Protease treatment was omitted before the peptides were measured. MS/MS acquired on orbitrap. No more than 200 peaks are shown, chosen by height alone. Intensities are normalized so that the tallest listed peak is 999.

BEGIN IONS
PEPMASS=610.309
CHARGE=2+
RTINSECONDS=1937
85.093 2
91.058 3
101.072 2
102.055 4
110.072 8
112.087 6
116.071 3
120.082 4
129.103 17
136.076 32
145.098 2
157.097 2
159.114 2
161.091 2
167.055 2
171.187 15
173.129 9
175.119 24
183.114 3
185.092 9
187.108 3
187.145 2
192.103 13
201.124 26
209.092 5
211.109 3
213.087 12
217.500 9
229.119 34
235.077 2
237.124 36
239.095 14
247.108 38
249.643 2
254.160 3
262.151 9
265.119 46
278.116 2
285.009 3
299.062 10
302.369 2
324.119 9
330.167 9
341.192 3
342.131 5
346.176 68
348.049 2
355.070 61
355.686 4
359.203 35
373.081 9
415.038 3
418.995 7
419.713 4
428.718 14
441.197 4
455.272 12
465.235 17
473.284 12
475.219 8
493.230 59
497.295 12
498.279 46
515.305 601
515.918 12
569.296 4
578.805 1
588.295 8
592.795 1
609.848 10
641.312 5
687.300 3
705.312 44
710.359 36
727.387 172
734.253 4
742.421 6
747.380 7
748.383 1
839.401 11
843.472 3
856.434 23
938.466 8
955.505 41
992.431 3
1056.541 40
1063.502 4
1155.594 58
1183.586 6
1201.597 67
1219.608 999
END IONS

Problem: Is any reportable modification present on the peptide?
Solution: No reportable modification.

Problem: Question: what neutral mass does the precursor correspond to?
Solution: Computed: 1218.603 Da. Method: (m/z − 1.00728) × 2.

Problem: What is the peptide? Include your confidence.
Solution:
- YTVEPDPRSR - confident

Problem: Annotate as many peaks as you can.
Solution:
102.055: imm. E
112.087: imm. R-NH3
136.076: imm. Y
173.129: internal TV-CO
175.119: y1
183.114: internal TV-H2O
185.092: internal PD-CO
201.124: internal TV
211.109: internal VE-H2O
213.087: internal PD
229.119: internal VE
237.124: a2
247.108: b2-H2O
254.160: internal PR
262.151: y2
265.119: b2
324.119: internal EPD-H2O
330.167: internal TVE
341.192: internal PRS
342.131: internal EPD
346.176: b3-H2O
355.686: y6-NH3²⁺
419.713: y7-H2O²⁺
428.718: y7²⁺
441.197: internal VEPD
465.235: a4
475.219: b4-H2O
493.230: b4
497.295: y4-H2O
498.279: y4-NH3
515.305: y4
687.300: b6-H2O
705.312: b6
710.359: y6-NH3
727.387: y6
839.401: y7-NH3
856.434: y7
938.466: y8-NH3
955.505: y8
1056.541: y9
1219.608: prec